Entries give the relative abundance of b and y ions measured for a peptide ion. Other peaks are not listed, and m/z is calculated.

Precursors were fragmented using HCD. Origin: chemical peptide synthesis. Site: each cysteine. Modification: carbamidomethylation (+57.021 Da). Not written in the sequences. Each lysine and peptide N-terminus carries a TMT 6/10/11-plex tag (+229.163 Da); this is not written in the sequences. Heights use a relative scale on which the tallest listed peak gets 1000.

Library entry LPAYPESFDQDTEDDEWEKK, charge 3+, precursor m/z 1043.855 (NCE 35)
343.254|1000 = b(1) / 367.270|120 = y(2)²⁺ / 376.276|310 = y(1) / 431.792|40 = y(3)²⁺ / 440.307|90 = b(2)
511.344|310 = b(3) / 524.831|140 = y(4)²⁺ / 589.353|270 = y(5)²⁺ / 646.866|200 = y(6)²⁺ / 674.407|480 = b(4)
704.380|60 = y(7)²⁺ / 733.534|190 = y(2) / 768.901|20 = y(8)²⁺ / 862.576|130 = y(3) / 876.938|60 = y(10)²⁺
900.503|100 = b(6) / 940.968|130 = y(11)²⁺ / 987.535|70 = b(7) / 998.481|50 = y(12)²⁺ / 1048.656|120 = y(4)
1072.015|40 = y(13)²⁺ / 1115.531|130 = y(14)²⁺ / 1134.603|40 = b(8) / 1177.698|140 = y(5) / 1180.052|30 = y(15)²⁺
1228.579|310 = y(16)²⁺ / 1249.630|110 = b(9) / 1292.725|130 = y(6) / 1310.111|60 = y(17)²⁺ / 1345.629|20 = y(18)²⁺
1377.645|20 = b(19)²⁺ / 1394.156|150 = y(19)²⁺ / 1407.752|120 = y(7) / 1492.716|40 = b(11) / 1536.795|60 = y(8)
1637.842|90 = y(9) / 1752.869|60 = y(10) / 1995.955|40 = y(12)

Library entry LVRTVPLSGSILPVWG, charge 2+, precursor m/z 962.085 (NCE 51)
262.119|192 = y(2) / 343.254|1000 = b(1) / 361.187|20 = y(3) / 442.323|565 = b(2) / 548.358|131 = b(8)²⁺
576.869|202 = b(9)²⁺ / 598.424|192 = b(3) / 620.385|81 = b(10)²⁺ / 699.471|91 = b(4) / 798.540|71 = b(5)
1008.677|30 = b(7) / 1152.730|51 = b(9) / 1239.762|51 = b(10)

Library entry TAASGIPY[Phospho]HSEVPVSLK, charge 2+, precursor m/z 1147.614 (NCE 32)
331.218|100 = b(1) / 376.276|340 = y(1) / 402.255|140 = b(2) / 473.292|160 = b(3) / 489.360|110 = y(2)
560.324|140 = b(4) / 576.392|270 = y(3) / 617.346|440 = b(5) / 675.460|20 = y(4) / 730.430|1000 = b(6)
761.861|70 = b(12)²⁺ / 772.513|850 = y(5) / 782.902|70 = y(11)²⁺ / 810.387|20 = b(13)²⁺ / 827.482|10 = b(7)
859.921|20 = b(14)²⁺ / 871.581|120 = y(6) / 911.471|20 = y(14)²⁺ / 946.990|20 = y(15)²⁺ / 1000.624|50 = y(7)
1070.512|60 = b(8) / 1087.656|120 = y(8) / 1207.571|50 = b(9) / 1224.715|60 = y(9) / 1423.646|40 = b(11)
1522.714|110 = b(12) / 1564.797|280 = y(11) / 1718.835|20 = b(14) / 1734.903|20 = y(13) / 1821.935|20 = y(14)

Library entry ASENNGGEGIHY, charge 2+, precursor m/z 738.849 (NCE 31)
301.207|60 = b(1) / 319.140|700 = y(2) / 388.239|30 = b(2) / 432.224|20 = y(3) / 489.246|50 = y(4)
517.282|80 = b(3) / 631.325|80 = b(4) / 648.312|230 = b(11)²⁺ / 732.331|20 = y(7) / 745.368|100 = b(5)
802.389|100 = b(6) / 859.411|140 = b(7) / 988.453|270 = b(8) / 1045.475|1000 = b(9) / 1158.559|760 = b(10)
1176.492|30 = y(11)

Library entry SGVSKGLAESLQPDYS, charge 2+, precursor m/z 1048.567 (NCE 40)
269.113|210 = y(2) / 317.202|140 = b(1) / 374.224|170 = b(2) / 384.140|20 = y(3) / 473.292|200 = b(3)
481.193|130 = y(4) / 560.324|130 = b(4) / 579.866|390 = b(8)²⁺ / 644.387|990 = b(9)²⁺ / 687.903|1000 = b(10)²⁺
744.445|230 = b(11)²⁺ / 808.475|220 = b(12)²⁺ / 914.514|50 = b(14)²⁺ / 917.582|110 = b(5) / 974.604|150 = b(6)
1087.688|100 = b(7) / 1158.725|90 = b(8) / 1287.767|120 = b(9) / 1374.799|70 = b(10) / 1487.883|20 = b(11)

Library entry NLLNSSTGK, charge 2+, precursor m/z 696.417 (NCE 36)
344.213|1000 = b(1) / 376.276|520 = y(1) / 433.297|370 = y(2) / 457.297|930 = b(2) / 534.345|280 = y(3)
570.381|690 = b(3) / 621.377|330 = y(4) / 684.424|420 = b(4) / 708.409|510 = y(5) / 771.456|200 = b(5)
822.452|920 = y(6) / 858.488|170 = b(6) / 935.536|680 = y(7) / 959.536|120 = b(7) / 1016.557|110 = b(8)
1048.620|360 = y(8)

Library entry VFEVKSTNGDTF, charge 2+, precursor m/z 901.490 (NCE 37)
166.086|30 = y(1) / 267.134|30 = y(2) / 329.239|440 = b(1) / 476.307|170 = b(2) / 574.858|80 = b(6)²⁺
605.350|510 = b(3) / 625.381|80 = b(7)²⁺ / 682.403|210 = b(8)²⁺ / 704.418|270 = b(4) / 710.914|80 = b(9)²⁺
768.427|1000 = b(10)²⁺ / 818.951|100 = b(11)²⁺ / 1061.676|40 = b(5) / 1098.563|170 = y(8) / 1148.708|20 = b(6)
1197.631|100 = y(9) / 1326.674|100 = y(10) / 1473.742|190 = y(11)

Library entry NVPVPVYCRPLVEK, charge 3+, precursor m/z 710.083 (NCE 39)
344.213|1000 = b(1) / 376.276|310 = y(1) / 407.765|40 = y(5)²⁺ / 443.282|650 = b(2) / 485.816|30 = y(6)²⁺
505.318|160 = y(2) / 540.334|80 = b(3) / 565.831|20 = y(7)²⁺ / 604.387|130 = y(3) / 639.403|420 = b(4)
647.363|20 = y(8)²⁺ / 657.863|90 = b(9)²⁺ / 717.471|50 = y(4) / 745.424|370 = y(10)²⁺ / 794.958|40 = y(11)²⁺
814.524|370 = y(5) / 843.484|470 = y(12)²⁺ / 876.987|20 = b(13)²⁺ / 893.018|80 = y(13)²⁺ / 970.625|10 = y(6)
998.587|20 = b(7) / 1293.719|20 = y(8) / 1489.840|50 = y(10) / 1685.961|20 = y(12)

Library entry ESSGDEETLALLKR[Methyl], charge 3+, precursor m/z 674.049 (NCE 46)
189.135|900 = y(1) / 359.213|440 = b(1) / 422.303|50 = y(5)²⁺ / 446.245|130 = b(2) / 478.845|30 = y(6)²⁺
529.368|70 = y(7)²⁺ / 533.277|140 = b(3) / 546.393|50 = y(2) / 590.298|220 = b(4) / 593.890|50 = y(8)²⁺
658.411|70 = y(9)²⁺ / 659.477|50 = y(3) / 705.325|1000 = b(5) / 772.561|80 = y(4) / 831.467|30 = y(13)²⁺
834.368|460 = b(6) / 843.598|140 = y(5) / 956.682|60 = y(6) / 963.410|370 = b(7) / 1057.729|60 = y(7)
1064.458|220 = b(8) / 1177.542|50 = b(9) / 1186.772|30 = y(8) / 1248.579|70 = b(10)

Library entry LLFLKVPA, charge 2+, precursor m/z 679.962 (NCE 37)
187.108|120 = y(2) / 286.176|10 = y(3) / 343.254|350 = b(1) / 456.338|260 = b(2) / 537.378|1000 = b(5)²⁺
586.912|900 = b(6)²⁺ / 603.407|210 = b(3) / 635.439|10 = b(7)²⁺ / 643.434|100 = y(4) / 716.491|130 = b(4)
756.518|80 = y(5) / 903.586|100 = y(6) / 1016.671|200 = y(7) / 1073.749|30 = b(5) / 1172.817|20 = b(6)

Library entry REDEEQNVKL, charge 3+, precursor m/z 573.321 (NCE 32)
132.102|20 = y(1) / 193.639|10 = b(1)²⁺ / 258.161|60 = b(2)²⁺ / 315.674|1000 = b(3)²⁺ / 380.195|220 = b(4)²⁺
415.768|20 = y(5)²⁺ / 444.717|370 = b(5)²⁺ / 489.360|730 = y(2) / 508.746|380 = b(6)²⁺ / 565.767|780 = b(7)²⁺
588.428|270 = y(3) / 615.302|320 = b(8)²⁺ / 630.341|40 = b(3) / 702.471|250 = y(4) / 759.383|20 = b(4)
830.530|100 = y(5) / 888.426|60 = b(5) / 959.572|60 = y(6) / 1016.485|20 = b(6) / 1088.615|160 = y(7)
1130.528|20 = b(7)

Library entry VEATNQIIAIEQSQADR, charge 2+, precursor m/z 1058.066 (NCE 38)
175.119|1000 = y(1) / 290.146|111 = y(2) / 329.239|697 = b(1) / 361.183|81 = y(3) / 458.281|990 = b(2)
489.242|81 = y(4) / 529.318|455 = b(3) / 576.274|131 = y(5) / 630.366|293 = b(4) / 704.332|313 = y(6)
744.409|303 = b(5) / 833.375|192 = y(7) / 872.468|727 = b(6) / 946.459|131 = y(8) / 985.552|424 = b(7)
1017.496|344 = y(9) / 1098.636|252 = b(8) / 1130.580|323 = y(10) / 1169.673|212 = b(9) / 1243.664|141 = y(11)
1282.757|51 = b(10) / 1371.723|91 = y(12) / 1411.799|30 = b(11) / 1485.766|101 = y(13) / 1586.813|81 = y(14)
1657.850|71 = y(15) / 1786.893|61 = y(16) / 1941.013|10 = b(16)

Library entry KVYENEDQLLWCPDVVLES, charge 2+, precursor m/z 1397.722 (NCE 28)
235.092|20 = y(2) / 348.177|20 = y(3) / 447.245|30 = y(4) / 546.313|20 = y(5) / 587.428|70 = b(1)
686.497|70 = b(2) / 758.393|670 = y(7) / 789.432|300 = b(9)²⁺ / 845.974|910 = b(10)²⁺ / 849.560|60 = b(3)
918.424|480 = y(8) / 939.014|490 = b(11)²⁺ / 978.602|80 = b(4) / 1019.029|1000 = b(12)²⁺ / 1092.645|50 = b(5)
1104.503|170 = y(9) / 1125.069|470 = b(14)²⁺ / 1174.604|710 = b(15)²⁺ / 1217.587|50 = y(10) / 1221.688|50 = b(6)
1224.138|750 = b(16)²⁺ / 1280.680|250 = b(17)²⁺ / 1336.715|210 = b(7) / 1345.201|310 = b(18)²⁺ / 1464.773|90 = b(8)
1577.858|180 = b(9) / 1690.942|240 = b(10) / 1877.021|140 = b(11)

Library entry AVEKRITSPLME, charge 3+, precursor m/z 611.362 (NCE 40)
148.060|1000 = y(1) / 279.101|892 = y(2) / 301.207|716 = b(1) / 400.276|716 = b(2) / 443.792|216 = b(4)²⁺
489.238|270 = y(4) / 521.842|351 = b(5)²⁺ / 529.318|392 = b(3) / 628.908|338 = b(7)²⁺ / 652.384|203 = y(9)²⁺
672.424|581 = b(8)²⁺ / 720.951|392 = b(9)²⁺ / 777.493|973 = b(10)²⁺